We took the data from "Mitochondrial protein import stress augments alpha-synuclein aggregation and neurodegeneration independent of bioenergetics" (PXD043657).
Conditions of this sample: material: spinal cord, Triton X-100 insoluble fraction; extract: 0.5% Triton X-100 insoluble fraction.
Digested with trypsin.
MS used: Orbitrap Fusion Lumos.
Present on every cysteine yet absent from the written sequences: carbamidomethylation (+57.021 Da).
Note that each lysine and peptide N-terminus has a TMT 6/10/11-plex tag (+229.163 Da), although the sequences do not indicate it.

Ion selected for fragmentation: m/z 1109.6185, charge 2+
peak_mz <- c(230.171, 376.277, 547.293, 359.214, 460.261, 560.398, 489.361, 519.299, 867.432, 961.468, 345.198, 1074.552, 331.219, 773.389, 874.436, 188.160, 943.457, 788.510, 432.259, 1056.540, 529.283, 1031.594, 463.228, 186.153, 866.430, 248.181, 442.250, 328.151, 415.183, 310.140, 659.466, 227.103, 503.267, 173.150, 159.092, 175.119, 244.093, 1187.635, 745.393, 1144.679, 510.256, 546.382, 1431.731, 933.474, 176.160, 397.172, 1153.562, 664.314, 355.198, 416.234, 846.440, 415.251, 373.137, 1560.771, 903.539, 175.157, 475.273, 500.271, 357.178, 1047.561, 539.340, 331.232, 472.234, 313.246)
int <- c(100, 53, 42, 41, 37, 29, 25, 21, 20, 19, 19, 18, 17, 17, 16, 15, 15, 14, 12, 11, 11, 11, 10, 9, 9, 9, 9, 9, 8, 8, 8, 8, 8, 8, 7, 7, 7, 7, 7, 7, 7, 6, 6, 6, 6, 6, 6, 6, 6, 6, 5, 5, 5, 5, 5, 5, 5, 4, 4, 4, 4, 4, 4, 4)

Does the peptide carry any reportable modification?
The answer is no.

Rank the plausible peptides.
ETSPETSLIQDEVALK
Assignment confidence: 99%
Close rivals: nothing close

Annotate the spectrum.
227.103,internal-PE
230.171,tag ion
244.093,internal-QD
310.140,internal-PET-H2O
328.151,internal-PET
331.219,a1
357.178,internal-IQD
359.214,b1
373.137,internal-QDE
376.277,y1
415.183,internal-TSPE
442.250,b2-H2O
460.261,b2
489.361,y2
519.299,a3
529.283,b3-H2O
547.293,b3
560.398,y3
659.466,y4
745.393,a5
773.389,b5
788.510,y5
846.440,a6
874.436,b6
903.539,y6
933.474,a7
943.457,b7-H2O
961.468,b7
1031.594,y7
1056.540,b8-H2O
1074.552,b8
1144.679,y8
1187.635,b9

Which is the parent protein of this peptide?
Microtubule-associated protein 2 (Map2, P20357), residues 1159 to 1174.

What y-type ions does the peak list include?
y1, y2, y3, y4, y5, y6, y7 and y8.